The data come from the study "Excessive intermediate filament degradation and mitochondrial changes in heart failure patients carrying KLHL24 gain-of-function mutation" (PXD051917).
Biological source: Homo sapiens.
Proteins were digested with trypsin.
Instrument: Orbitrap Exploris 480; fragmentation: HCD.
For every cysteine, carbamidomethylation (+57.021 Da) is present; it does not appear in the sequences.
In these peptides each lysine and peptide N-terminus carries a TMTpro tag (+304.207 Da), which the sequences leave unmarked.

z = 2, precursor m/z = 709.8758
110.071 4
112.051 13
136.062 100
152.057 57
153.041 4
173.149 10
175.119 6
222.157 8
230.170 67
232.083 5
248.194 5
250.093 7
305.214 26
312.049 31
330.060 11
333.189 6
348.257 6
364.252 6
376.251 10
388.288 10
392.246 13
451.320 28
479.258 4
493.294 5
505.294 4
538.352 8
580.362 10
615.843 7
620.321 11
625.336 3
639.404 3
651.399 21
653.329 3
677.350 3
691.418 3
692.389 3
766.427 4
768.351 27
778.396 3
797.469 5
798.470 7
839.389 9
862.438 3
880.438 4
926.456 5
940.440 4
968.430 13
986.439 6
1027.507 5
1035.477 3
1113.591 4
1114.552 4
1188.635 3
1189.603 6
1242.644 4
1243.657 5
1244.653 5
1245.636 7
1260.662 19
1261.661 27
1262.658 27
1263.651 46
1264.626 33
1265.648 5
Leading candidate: STCDAEK
Confidence in the match: 99%
Modified residues: only the fixed ones | Mass error: +0.2 ppm | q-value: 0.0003 | Species: Homo sapiens | Order taken from the database: none
Fragment annotation:
451.320 → y1
768.351 → b4
305.214 → intact tag
651.399 → y3
968.430 → b6
392.246 → b1
580.362 → y2
839.389 → b5
364.252 → a1
926.456 → y5
1027.507 → y6
493.294 → b2
940.440 → a6
766.427 → y4
653.329 → b3